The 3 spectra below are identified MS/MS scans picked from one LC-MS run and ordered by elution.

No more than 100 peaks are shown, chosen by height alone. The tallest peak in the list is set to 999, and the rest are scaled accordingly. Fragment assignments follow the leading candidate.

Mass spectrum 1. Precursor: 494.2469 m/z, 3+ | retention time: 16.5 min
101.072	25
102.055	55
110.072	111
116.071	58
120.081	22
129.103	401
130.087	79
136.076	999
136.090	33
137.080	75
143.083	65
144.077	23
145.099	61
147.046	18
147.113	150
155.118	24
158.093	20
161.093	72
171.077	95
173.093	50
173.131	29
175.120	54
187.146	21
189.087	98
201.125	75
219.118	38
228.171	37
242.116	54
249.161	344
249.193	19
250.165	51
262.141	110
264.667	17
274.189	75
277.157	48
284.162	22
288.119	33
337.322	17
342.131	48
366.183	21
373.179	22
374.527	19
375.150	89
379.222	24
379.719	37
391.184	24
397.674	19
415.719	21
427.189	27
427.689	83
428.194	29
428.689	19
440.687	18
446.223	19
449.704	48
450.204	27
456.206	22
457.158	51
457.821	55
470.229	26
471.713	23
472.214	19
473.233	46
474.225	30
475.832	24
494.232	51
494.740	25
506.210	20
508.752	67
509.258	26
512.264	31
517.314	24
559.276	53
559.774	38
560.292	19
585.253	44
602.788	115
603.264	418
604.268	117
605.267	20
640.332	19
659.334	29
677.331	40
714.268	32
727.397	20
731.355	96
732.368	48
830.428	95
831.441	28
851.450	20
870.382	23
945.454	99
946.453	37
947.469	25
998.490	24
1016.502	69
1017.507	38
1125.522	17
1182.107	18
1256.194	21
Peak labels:
  147.113 y1
  262.141 y2
  391.184 y3
  506.210 y4
  603.264 y5
  731.355 y6
  366.183 y6²⁺
  830.428 y7
  415.719 y7²⁺
  945.454 y8
  473.233 y8²⁺
  1016.502 y9
  508.752 y9²⁺
  559.276 y10²⁺
  602.788 y11²⁺
  659.334 y12²⁺
  277.157 b2
  129.103 y1-H2O
  130.087 y1-NH3
  373.179 y3-H2O
  585.253 y5-H2O
  998.490 y9-H2O
  732.368 b7-H2O
  249.161 a2
  145.099 int. TA-CO
  161.093 int. ST-CO
  171.077 int. ST-H2O
  173.093 int. TA
  173.131 int. LS-CO
  189.087 int. ST
  201.125 int. LS
  228.171 int. VK
  288.119 int. TAD
  342.131 int. PDE
  375.150 int. STAD
  457.158 int. PDED
  470.229 int. KPDE
  102.055 immonium E
  136.076 immonium Y
  137.080 immonium Y+i
  250.165 a2+i
  509.258 y9²⁺+i
  559.774 y10²⁺+i
  604.268 y5+i
  605.267 y5+2i
  946.453 y8+i
  1017.507 y9+i
Likeliest peptide: YLSTADVKPDEDK [99%]
Calculated monoisotopic mass: 1479.7093 Da
Matched intensity: 74%
Cleavages seen: 12 of 12

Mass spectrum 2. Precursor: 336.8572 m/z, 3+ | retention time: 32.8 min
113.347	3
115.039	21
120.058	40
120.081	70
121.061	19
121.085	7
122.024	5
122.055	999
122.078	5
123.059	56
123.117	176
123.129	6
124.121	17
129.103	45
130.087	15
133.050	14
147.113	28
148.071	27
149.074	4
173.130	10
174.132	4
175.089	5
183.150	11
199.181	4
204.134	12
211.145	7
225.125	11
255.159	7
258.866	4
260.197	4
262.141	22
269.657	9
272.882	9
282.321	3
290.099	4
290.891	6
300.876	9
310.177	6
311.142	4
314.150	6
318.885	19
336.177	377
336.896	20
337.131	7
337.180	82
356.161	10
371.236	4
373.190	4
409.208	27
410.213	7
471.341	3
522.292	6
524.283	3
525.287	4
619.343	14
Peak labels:
  147.113 y1
  262.141 y2
  409.208 y3
  522.292 y4
  619.343 y5
  310.177 y5²⁺
  129.103 y1-H2O
  130.087 y1-NH3
  373.190 b3-NH3
  120.081 immonium F
  121.085 immonium F+i
  410.213 y3+i
Likeliest peptide: NFKPLFDK [90%]
Calculated monoisotopic mass: 1007.5440 Da
Matched intensity: 11%
Cleavages seen: 5 of 7

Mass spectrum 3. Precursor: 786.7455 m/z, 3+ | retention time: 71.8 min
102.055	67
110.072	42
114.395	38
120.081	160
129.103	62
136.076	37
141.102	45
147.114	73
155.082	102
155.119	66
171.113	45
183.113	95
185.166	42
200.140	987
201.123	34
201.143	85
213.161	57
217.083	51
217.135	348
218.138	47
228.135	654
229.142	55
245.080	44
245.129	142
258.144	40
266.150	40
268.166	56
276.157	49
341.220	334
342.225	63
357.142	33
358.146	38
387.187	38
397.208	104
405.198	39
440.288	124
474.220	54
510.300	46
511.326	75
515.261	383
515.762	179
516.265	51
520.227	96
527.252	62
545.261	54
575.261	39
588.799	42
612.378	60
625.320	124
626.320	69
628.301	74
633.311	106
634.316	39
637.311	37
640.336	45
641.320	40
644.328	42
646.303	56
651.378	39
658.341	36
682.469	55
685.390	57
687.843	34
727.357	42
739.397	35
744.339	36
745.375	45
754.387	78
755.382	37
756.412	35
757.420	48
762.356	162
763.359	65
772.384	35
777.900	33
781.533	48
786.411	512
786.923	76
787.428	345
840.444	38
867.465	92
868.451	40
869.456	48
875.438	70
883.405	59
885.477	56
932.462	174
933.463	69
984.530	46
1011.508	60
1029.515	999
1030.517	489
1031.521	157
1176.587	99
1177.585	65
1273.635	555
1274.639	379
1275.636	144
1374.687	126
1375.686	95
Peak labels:
  147.114 y1
  276.157 y2
  405.198 y3
  520.227 y4
  633.311 y5
  762.356 y6
  875.438 y7
  932.462 y8
  1029.515 y9
  515.261 y9²⁺
  1176.587 y10
  588.799 y10²⁺
  1273.635 y11
  1374.687 y12
  687.843 y12²⁺
  228.135 b2
  341.220 b3
  440.288 b4
  511.326 b5
  612.378 b6
  885.477 b9
  984.530 b10
  129.103 y1-H2O
  258.144 y2-H2O
  387.187 y3-H2O
  744.339 y6-H2O
  1011.508 y9-H2O
  651.378 b7-H2O
  739.397 b8-NH3
  867.465 b9-H2O
  868.451 b9-NH3
  200.140 a2
  155.082 int. PG
  171.113 int. VA
  183.113 int. VT-H2O
  185.166 int. IV-CO
  201.123 int. VT
  213.161 int. IV
  217.083 int. SE
  217.135 int. PF-CO
  245.080 int. DE
  245.129 int. PF
  268.166 int. PGI
  397.208 int. PGIE
  625.320 int. PGIEID
  102.055 immonium E
  120.081 immonium F
  201.143 a2+i
  218.138 int. PF-CO+i
  342.225 b3+i
  515.762 y9²⁺+i
  516.265 y9²⁺+2i
  626.320 int. PGIEID+i
  634.316 y5+i
  763.359 y6+i
  933.463 y8+i
  1030.517 y9+i
  1031.521 y9+2i
  1177.585 y10+i
  1274.639 y11+i
  1275.636 y11+2i
  1375.686 y12+i
Likeliest peptide: NIIVATGSEVTPFPGIEIDEEK [99%]
Calculated monoisotopic mass: 2357.2002 Da
Matched intensity: 78%
Cleavages seen: 18 of 21

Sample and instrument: Sampled organism(s): Saccharomyces cerevisiae. Recorded for this sample: material: mitochondria; genotype: fmp40 deletion; method: Orbitrap Exploris 480, DDA positive mode. Protease used: trypsin. The fragments were produced by HCD.